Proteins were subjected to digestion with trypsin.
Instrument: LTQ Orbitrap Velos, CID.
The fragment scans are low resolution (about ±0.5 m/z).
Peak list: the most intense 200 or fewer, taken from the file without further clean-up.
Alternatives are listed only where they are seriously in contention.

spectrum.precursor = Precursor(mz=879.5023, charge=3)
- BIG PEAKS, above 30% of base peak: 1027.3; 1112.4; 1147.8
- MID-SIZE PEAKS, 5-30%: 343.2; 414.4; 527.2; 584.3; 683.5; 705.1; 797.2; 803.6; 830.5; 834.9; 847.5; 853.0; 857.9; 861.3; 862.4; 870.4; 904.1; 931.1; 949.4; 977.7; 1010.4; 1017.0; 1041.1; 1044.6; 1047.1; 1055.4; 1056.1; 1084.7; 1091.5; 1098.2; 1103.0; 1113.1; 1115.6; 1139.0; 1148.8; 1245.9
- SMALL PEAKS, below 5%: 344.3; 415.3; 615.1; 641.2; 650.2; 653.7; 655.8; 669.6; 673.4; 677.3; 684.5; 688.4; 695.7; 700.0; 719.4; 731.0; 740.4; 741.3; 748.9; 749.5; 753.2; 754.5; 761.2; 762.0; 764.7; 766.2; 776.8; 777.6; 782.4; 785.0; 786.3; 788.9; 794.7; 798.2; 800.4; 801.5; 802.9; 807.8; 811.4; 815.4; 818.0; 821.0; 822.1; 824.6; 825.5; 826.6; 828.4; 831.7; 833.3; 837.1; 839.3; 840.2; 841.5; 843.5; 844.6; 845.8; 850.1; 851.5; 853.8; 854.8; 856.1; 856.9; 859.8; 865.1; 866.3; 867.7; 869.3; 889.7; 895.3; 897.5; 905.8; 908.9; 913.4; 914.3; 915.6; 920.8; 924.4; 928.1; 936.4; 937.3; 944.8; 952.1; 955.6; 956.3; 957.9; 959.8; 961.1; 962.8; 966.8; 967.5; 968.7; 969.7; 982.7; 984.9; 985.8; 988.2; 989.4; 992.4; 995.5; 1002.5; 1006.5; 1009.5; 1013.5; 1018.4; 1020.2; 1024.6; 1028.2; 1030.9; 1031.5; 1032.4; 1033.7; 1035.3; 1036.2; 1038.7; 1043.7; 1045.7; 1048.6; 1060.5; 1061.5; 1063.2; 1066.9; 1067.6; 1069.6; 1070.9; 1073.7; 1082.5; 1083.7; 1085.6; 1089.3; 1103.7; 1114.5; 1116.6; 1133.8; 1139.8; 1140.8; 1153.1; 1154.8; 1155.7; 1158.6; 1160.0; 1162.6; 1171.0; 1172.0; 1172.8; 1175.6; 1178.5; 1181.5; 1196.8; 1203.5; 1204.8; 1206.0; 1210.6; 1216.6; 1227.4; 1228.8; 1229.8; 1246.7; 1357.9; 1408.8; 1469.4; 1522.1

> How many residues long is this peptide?
The peptide is 25 residues long.

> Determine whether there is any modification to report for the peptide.
Negative.

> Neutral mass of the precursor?
Evaluating 3 × (m/z − 1.00728) gives 2635.485 Da.

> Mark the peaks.
343.2 is y3, 414.4 is y4, 584.3 is y6, 683.5 is y7, 830.5 is y8, 1044.6 is y10, 1115.6 is y11, 1228.8 is y12, 740.4 is b7, 955.6 is b9, 1084.7 is b10, 1408.8 is b13, 705.1 is b13^2, 904.1 is b17^2, 977.7 is b18^2, 1027.3 is b19^2, 1055.4 is b20^2, 1112.4 is b21^2, 1147.8 is b22^2, 1245.9 is b24^2, 415.3 is y4 iso1, 684.5 is y7 iso1, 831.7 is y8 iso1, 1045.7 is y10 iso1, 1085.6 is b10 iso1, 1116.6 is y11 iso1, 1229.8 is y12 iso1

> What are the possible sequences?
DVDILIASKEPQVIADVFVGLAPVK
How sure: firm

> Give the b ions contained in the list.
b7, b9, b10, b13, b17, b18, b19, b20, b21, b22 and b24.